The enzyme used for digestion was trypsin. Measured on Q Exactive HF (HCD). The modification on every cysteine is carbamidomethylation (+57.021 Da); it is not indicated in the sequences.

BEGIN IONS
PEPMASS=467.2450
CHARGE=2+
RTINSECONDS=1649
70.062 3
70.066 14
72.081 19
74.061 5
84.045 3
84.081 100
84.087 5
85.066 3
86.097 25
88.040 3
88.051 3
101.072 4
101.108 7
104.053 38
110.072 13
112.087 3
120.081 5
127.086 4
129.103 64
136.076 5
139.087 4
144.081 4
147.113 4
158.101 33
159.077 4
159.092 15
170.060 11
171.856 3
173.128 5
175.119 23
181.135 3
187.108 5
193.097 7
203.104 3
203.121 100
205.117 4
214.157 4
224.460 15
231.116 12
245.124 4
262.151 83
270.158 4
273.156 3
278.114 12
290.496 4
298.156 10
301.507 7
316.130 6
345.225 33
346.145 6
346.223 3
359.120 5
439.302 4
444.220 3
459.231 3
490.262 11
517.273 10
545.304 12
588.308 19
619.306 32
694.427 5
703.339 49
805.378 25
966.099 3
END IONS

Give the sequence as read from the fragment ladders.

The precursor m/z of 467.2450 at charge 2+ translates to a neutral mass of 932.475 Da.

y ladder, read from the C-terminal end, beginning with water plus a proton (19.018):
y1 175.119: +156.101 = R
y2 262.151: +87.032 = S
y4 490.262: +228.111 = tentatively D + L/I, or E + V, or M + P, order unknown
y5 619.306: +129.044 = E
y6 805.378: +186.072 = W
Last y ion to MH+: 128.10 = K

Putting the steps together: KWE[228.111]SR. This is not a full sequence.

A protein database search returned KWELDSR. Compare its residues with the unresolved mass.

LD weighs 228.111, for the gap of 228.111.
The peptide's calculated mass is 932.472 Da.

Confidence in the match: almost certain, 99%
Peaks accounted for: 175.119 y1, 262.151 y2, 490.262 y4, 619.306 y5, 805.378 y6, 444.220 b3, 245.124 y2-17, 298.156 b2-17, 101.108 a1, 84.045 imm(E-18), 84.081 imm(K-17), 86.097 imm(L/I), 88.040 imm(D), 112.087 imm(R-17), 159.092 imm(W)
Probable second peptide in the scan: MVDAGDIGR (2+, m/z 467.23): 231.116 b2, 345.225 y3, 346.145 b3, 517.273 y5, 588.308 y6, 703.339 y7